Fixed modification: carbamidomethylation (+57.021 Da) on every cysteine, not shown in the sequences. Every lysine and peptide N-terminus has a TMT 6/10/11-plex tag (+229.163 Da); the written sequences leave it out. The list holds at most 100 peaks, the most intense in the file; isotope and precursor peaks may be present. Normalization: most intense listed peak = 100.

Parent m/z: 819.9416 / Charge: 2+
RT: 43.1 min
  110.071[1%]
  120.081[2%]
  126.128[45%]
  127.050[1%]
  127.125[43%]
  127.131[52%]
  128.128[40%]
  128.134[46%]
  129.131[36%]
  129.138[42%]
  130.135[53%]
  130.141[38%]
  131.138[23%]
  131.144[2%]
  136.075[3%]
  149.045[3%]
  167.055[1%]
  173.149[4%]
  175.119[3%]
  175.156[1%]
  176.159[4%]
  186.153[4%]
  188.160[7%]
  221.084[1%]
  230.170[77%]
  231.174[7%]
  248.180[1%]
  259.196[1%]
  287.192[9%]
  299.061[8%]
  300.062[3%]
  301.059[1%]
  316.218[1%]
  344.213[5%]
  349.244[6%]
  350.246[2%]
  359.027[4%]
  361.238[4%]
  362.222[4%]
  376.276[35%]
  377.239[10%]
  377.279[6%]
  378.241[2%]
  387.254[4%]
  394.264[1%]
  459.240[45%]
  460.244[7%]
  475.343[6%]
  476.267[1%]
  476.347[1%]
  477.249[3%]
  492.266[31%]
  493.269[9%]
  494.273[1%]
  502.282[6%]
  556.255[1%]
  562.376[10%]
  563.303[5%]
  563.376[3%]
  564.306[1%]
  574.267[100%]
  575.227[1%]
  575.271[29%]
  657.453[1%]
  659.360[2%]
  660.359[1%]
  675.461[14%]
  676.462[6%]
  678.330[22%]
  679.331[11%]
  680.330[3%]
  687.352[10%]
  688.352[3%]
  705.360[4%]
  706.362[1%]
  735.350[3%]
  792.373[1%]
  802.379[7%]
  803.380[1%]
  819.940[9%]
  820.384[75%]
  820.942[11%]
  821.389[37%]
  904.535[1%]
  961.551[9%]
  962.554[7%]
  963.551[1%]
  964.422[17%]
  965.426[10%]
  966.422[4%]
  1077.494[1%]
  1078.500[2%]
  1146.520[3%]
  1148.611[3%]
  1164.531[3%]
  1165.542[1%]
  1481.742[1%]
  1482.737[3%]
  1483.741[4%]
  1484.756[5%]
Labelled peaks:
120.081,F immonium
126.128,reporter
127.125,reporter
127.131,reporter
128.128,reporter
128.134,reporter
129.131,reporter
129.138,reporter
130.135,reporter
130.141,reporter
131.138,reporter
131.144,reporter
230.170,intact tag
231.174,intact tag isotope
349.244,a1
350.246,a1 isotope
376.276,y1
377.239,b1
377.279,y1 isotope
378.241,b1 isotope
475.343,y2
476.347,y2 isotope
492.266,b2
493.269,b2 isotope
494.273,b2 2nd isotope
562.376,y3
563.303,b3
563.376,y3 isotope
564.306,b3 isotope
657.453,y4-H2O
675.461,y4
676.462,y4 isotope
678.330,b4
679.331,b4 isotope
680.330,b4 2nd isotope
735.350,b5
792.373,b6
819.940,parent++
904.535,y7
961.551,y8
962.554,y8 isotope
963.551,y8 2nd isotope
964.422,b8
965.426,b8 isotope
966.422,b8 2nd isotope
1146.520,b10-H2O
1164.531,b10
1165.542,b10 isotope
Rank 1: FDADGGGDISVK - confident, 99%
Elemental formula: C66[13C]8H117N15[15N]2O24
Calculated monoisotopic mass: 1637.8666 Da
Precursor mass error: +1.2 ppm
Matched intensity: 63%
Bond coverage: 10 of 11
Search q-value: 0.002
Protein match: Troponin C, skeletal muscle (Tnnc2, P20801)
Taxon: Mus musculus
Specificity: one end was not made by the enzyme

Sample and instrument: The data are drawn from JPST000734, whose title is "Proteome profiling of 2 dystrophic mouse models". The sample analysed here came from Mus musculus. Experimental condition: strain: C57BL/6 background; material: tibialis anterior muscle; health: mixed: healthy and Duchenne muscular dystrophy models; time: 80 weeks of age; multiplexed genotypes: wild type, mdx, mdx52 (3 mice each); fraction: IEF fraction 07. enzyme=trypsin. Fragmentation by HCD; spectra measured on Q Exactive.